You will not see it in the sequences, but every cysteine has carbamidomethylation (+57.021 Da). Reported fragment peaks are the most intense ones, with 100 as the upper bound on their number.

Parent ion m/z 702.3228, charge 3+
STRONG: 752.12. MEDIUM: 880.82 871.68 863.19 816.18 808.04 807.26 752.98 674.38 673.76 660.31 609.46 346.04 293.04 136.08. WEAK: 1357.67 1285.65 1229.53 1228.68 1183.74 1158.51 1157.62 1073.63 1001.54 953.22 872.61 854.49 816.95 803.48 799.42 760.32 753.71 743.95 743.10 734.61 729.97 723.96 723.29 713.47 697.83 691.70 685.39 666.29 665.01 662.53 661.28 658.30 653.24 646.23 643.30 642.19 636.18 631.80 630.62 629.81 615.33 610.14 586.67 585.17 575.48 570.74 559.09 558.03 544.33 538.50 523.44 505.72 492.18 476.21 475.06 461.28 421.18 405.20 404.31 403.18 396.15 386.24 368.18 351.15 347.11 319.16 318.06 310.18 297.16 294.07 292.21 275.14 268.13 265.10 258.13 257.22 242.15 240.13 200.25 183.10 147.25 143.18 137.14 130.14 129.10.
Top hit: (-17.03)-QAYEQGVETARENANDAQK - 99%
Chemical formula: C86H133N27O35
Calculated mass: 2103.9457 Da
Explained intensity: 52%
From protein: Granule-associated protein (gap, A0A1S1P557)
Neutral mass: 2103.947 Da
Order not shown by the fragments: Q1-E4, V7-E8, R11-E12, A14-N15, D16-A17, Q18-K19
Fragment annotation:
136.08: immonium Y
258.13: y2-17
275.14: y2
318.06: a3
346.04: y3 or b3
461.28: y4
475.06: b4
476.21: b4+i
523.44: y9^2
559.09: y10^2
609.46: y11^2
642.19: b6-18
646.23: y6
660.31: b6
661.28: b6+i
673.76: y12^2 or b12^2
723.29: y13^2
752.12: y14^2
760.32: y7
807.26: y15-17^2 or y15-18^2
816.18: y15^2
880.82: y16^2 or b16^2

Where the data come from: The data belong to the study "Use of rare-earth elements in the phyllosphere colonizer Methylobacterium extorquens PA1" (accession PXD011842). The sample was sourced from Methylorubrum extorquens PA1. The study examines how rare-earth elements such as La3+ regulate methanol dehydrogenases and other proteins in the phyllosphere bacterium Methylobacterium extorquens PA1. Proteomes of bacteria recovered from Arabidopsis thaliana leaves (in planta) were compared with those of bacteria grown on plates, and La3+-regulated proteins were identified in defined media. Conditions of this sample: strain: PA1; material: bacterial cells; setting: in planta (Arabidopsis thaliana phyllosphere). Digestion of the proteins employed trypsin. Instrument: Orbitrap Fusion, HCD. Fragment masses are of low resolution, good to about 0.5 m/z.